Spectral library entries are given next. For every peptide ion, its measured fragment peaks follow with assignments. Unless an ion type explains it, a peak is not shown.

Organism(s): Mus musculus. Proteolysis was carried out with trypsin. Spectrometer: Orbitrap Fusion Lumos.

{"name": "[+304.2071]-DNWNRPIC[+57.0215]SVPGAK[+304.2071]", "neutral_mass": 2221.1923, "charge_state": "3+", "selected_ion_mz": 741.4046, "m_z": [305.214, 420.241, 451.319, 522.355, 534.284, 571.276, 579.378, 676.430, 680.840, 720.361, 834.399, 973.480, 990.508, 1419.709, 1447.704, 1643.828, 2222.201], "rel": [54, 39, 63, 13, 17, 9, 18, 100, 10, 12, 16, 30, 12, 50, 32, 13, 30], "label": ["whole tag", "b1", "y1", "y2", "b2", "internal NWNR", "y3", "y4", "b8++", "b3", "b4", "b5-NH3", "b5", "a9", "b9", "b11", "prec"]}
Estimated confidence: 0.99

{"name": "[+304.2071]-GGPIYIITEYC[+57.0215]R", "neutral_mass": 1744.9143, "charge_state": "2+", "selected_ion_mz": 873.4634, "m_z": [136.075, 158.092, 175.118, 305.214, 318.123, 335.149, 362.234, 374.207, 419.256, 498.212, 601.398, 629.393, 792.456, 905.539, 954.474, 1384.691], "rel": [100, 18, 87, 92, 20, 13, 16, 18, 20, 30, 15, 47, 52, 21, 13, 17], "label": ["Imm-Y", "y1-NH3", "y1", "whole tag", "y2-NH3", "y2", "b1", "internal PIY", "b2", "y3", "a4", "b4", "b5", "b6", "y7", "y11"]}
Estimated confidence: 0.99

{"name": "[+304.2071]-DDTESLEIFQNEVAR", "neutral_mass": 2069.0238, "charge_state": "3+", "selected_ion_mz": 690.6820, "m_z": [120.080, 158.092, 173.128, 175.119, 201.123, 215.139, 226.082, 229.129, 243.133, 244.092, 246.156, 276.134, 305.214, 343.161, 345.224, 372.150, 420.241, 474.266, 519.219, 535.268, 571.282, 588.309, 618.304, 636.315, 698.357, 699.341, 716.367, 737.362, 765.357, 824.394, 834.378, 846.409, 852.388, 863.435, 937.477, 947.462, 965.473, 976.518, 1066.520, 1087.550, 1088.539, 1094.514, 1105.560, 1207.597, 1218.644, 1305.677], "rel": [26, 4, 10, 22, 7, 8, 4, 5, 8, 9, 14, 9, 6, 5, 15, 7, 12, 11, 4, 32, 7, 35, 13, 29, 7, 15, 43, 10, 53, 11, 94, 5, 74, 100, 7, 10, 19, 50, 7, 7, 5, 52, 35, 4, 5, 4], "label": ["Imm-F", "y1-NH3", "internal SL-CO", "y1", "internal SL", "internal LE-CO", "internal NE-H2O", "y2-NH3", "internal LE", "internal NE", "y2", "internal FQ", "whole tag", "internal NEV", "y3", "internal QNE", "b1", "y4", "internal FQNE", "b2", "y5-NH3", "y5", "b3-H2O", "b3", "y6-H2O", "y6-NH3", "y6", "a4", "b4", "a5", "b5-H2O", "y7-NH3", "b5", "y7", "a6", "b6-H2O", "b6", "y8", "a7", "y9-H2O", "y9-NH3", "b7", "y9", "b8", "y10", "y11"]}
Estimated confidence: 0.99